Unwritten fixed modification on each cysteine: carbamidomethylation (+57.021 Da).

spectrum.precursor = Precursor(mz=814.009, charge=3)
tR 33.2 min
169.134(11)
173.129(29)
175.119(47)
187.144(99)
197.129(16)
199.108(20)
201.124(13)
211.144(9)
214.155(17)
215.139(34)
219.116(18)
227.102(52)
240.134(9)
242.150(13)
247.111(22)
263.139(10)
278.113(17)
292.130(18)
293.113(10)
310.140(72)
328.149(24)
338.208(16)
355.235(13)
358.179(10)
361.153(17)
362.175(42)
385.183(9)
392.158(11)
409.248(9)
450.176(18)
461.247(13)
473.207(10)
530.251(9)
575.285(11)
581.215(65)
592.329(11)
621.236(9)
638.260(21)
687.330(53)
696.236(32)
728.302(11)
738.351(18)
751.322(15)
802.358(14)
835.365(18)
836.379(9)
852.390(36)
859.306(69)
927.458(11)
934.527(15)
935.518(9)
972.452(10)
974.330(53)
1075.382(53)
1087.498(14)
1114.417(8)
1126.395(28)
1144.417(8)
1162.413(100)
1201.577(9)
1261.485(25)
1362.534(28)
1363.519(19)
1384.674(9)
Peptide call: TIM[Oxidation]VNYNPETVSTDYDMCDR
P(correct): 0.99
Modified residues: oxidation on M3
Elemental formula: C100H154N26O39S3
Intensity explained: 71%
Cleavages seen: 16 of 19
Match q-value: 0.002
Protein: Multifunctional protein CAD (CAD, P27708)
Neutral mass: 2439.005 Da
Explained peaks: int(TV-CO) (173.129); y1 (175.119); a2 (187.144); b2-H2O (197.129); int(PE-CO) (199.108); int(TV) (201.124); b2 (215.139); int(M[Oxidation]V-CO) (219.116); int(PE) (227.102); int(M[Oxidation]V) (247.111); int(NY) (278.113); int(PET-H2O) (310.140); int(PET) (328.149); int(M[Oxidation]VN) (361.153); b3 (362.175); int(NYN) (392.158); y3 (450.176); b4 (461.247); b5 (575.285); y4 (581.215); y5 (696.236); b6 (738.351); b7-NH3 (835.365); b7 (852.390); y6 (859.306); y7 (974.330); y8 (1075.382); y9-H2O (1144.417); y9 (1162.413); y10 (1261.485); y11 (1362.534)

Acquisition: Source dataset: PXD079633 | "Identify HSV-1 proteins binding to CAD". Organism(s): Homo sapiens. Protease used: trypsin. Acquired on Q Exactive with HCD.